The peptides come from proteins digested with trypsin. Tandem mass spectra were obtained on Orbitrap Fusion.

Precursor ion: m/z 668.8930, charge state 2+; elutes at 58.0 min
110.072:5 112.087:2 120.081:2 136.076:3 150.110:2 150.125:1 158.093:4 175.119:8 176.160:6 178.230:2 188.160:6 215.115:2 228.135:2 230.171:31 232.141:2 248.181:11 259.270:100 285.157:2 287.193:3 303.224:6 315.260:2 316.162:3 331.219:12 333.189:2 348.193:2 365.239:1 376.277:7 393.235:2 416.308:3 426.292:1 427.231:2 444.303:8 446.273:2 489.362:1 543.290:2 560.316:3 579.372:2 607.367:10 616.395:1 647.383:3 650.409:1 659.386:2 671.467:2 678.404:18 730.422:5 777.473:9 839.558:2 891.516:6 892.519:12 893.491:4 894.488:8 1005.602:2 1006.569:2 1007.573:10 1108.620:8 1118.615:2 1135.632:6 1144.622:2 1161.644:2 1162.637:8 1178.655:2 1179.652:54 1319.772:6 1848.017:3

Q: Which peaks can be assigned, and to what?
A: 175.119 [y1] | 232.141 [y2] | 333.189 [y3] | 446.273 [y4] | 560.316 [y5] | 659.386 [y6] | 730.422 [y7] | 893.491 [y8] | 1006.569 [y9] | 331.219 [b1] | 444.303 [b2] | 607.367 [b3] | 678.404 [b4] | 777.473 [b5] | 891.516 [b6] | 158.093 [y1-NH3] | 215.115 [y2-NH3] | 316.162 [y3-NH3] | 543.290 [y5-NH3] | 426.292 [b2-H2O] | 303.224 [a1] | 416.308 [a2] | 579.372 [a3] | 650.409 [a4] | 285.157 [internal AVN] | 348.193 [internal LYA] | 112.087 [immonium R-NH3] | 136.076 [immonium Y] | 230.171 [whole tag]

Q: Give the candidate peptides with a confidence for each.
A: {"(+229.16)-TLYAVNLTGR": "99%"}

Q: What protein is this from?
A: 2,3-diketo-5-methylthiopentyl-1-phosphate enolase (mtnW, O31666), residues 202 to 211.

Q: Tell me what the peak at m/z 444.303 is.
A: m/z 444.303 is b2: the first 2 residues (TL), charge 1+.

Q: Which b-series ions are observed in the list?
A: b1, b2, b3, b4, b5 and b6.

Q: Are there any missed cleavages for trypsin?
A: There are none.